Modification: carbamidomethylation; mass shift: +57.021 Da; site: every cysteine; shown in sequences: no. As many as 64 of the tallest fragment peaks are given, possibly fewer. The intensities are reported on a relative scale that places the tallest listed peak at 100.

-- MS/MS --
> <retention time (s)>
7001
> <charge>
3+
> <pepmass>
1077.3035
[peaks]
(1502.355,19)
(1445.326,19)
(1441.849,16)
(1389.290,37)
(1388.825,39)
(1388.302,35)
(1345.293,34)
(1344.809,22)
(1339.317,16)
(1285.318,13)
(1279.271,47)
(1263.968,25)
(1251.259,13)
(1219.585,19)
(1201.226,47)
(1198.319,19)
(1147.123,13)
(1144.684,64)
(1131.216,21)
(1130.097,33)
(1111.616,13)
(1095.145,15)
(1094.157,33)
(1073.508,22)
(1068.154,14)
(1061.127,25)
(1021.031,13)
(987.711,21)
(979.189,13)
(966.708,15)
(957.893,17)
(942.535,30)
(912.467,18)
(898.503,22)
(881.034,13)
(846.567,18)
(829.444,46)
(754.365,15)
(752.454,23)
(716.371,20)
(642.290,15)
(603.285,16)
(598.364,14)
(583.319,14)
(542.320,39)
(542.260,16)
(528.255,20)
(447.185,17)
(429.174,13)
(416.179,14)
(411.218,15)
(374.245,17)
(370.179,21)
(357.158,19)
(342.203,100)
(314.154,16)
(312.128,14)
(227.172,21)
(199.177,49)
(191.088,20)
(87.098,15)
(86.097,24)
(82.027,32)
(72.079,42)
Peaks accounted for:
ion	m/z
y3 +NLK	374.25
y20^2	1094.16
y21^2 +T	1144.68
y22^2 +I	1201.23
y24^2 +GV	1279.27
y25^2 +M	1344.81
y26^2 +S	1388.30
y28^2 +DI	1502.36
b2 +LI	227.17
b3 +D	342.20
b5 +IS	542.32
b8 +MGV	829.44
b9 +I	942.54
a2	199.18
Imm-V	72.08
Imm-L/I	86.10
Proposed sequence: LIDISMGVITPLSEQLTKPLPNALVLVNLK - fairly confident, 90%
Mods: none; Molecular formula: C148H257N35O42S; Share of listed intensity explained: 41%; Cleavages seen: 9 of 29; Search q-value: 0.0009; Precursor neutral mass: 3228.889 Da; Residues the ladder does not order: G7-V8, P11-V27, N28-K30

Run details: The sample comes from Morus alba. Sample details: material: suspension culture cells; extract: total protein, phenol extraction, tryptic digest; time: 72 h. Cleavage enzyme: trypsin. Setup: 6550 iFunnel Q-TOF LC/MS, CID.